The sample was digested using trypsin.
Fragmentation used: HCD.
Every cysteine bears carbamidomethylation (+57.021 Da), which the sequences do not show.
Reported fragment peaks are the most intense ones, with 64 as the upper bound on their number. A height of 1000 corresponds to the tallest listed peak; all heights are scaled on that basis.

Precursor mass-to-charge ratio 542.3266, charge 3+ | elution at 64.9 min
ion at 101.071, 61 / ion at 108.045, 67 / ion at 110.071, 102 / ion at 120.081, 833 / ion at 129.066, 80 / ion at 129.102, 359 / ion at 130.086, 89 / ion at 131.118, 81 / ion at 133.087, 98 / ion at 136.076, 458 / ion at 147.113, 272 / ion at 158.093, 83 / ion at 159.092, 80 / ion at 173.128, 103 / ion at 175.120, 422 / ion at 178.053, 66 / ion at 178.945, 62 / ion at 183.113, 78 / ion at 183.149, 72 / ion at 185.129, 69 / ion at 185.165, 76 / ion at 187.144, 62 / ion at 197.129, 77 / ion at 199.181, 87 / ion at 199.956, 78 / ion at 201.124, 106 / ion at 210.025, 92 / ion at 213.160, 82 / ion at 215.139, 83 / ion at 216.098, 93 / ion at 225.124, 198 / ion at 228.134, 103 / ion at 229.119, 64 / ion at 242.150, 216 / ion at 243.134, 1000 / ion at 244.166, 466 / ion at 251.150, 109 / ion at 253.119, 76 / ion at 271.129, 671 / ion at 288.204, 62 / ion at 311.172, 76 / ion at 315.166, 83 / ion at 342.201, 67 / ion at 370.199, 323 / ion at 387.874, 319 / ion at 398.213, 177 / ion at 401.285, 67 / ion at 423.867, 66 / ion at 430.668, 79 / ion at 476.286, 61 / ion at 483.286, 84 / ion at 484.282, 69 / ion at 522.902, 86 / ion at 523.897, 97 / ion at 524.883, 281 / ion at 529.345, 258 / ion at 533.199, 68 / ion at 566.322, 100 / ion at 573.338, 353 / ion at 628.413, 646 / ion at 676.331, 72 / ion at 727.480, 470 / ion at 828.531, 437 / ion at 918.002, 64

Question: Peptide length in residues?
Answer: 14 residues long.

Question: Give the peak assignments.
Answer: 175.120: y1+ +R; 288.204: y2+ +L; 401.285: y3+ +L; 529.345: y4+ +Q; 628.413: y5+ +V; 727.480: y6+ +V; 828.531: y7+ +T; 271.129: b2+ +(+42.01)-DI; 370.199: b3+ +V; 483.286: b4+ +L; 158.093: y1-NH3+; 253.119: b2-H2O+; 566.322: b5-H2O+; 243.134: a2+; 342.201: a3+; 173.128: internal-VT-CO; 183.113: internal-VT-H2O; 185.165: internal-IV-CO; 187.144: internal-LT-CO; 197.129: internal-LT-H2O; 201.124: internal-VT; 213.160: internal-IV; 215.139: internal-LT; 216.098: internal-TN; 228.134: internal-VQ; 242.150: internal-QL; 315.166: internal-TNV; 101.071: imm(Q)

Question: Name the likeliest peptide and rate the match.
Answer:
- (+42.01)-DIVLTNVTVVQLLR (prob. 0.99)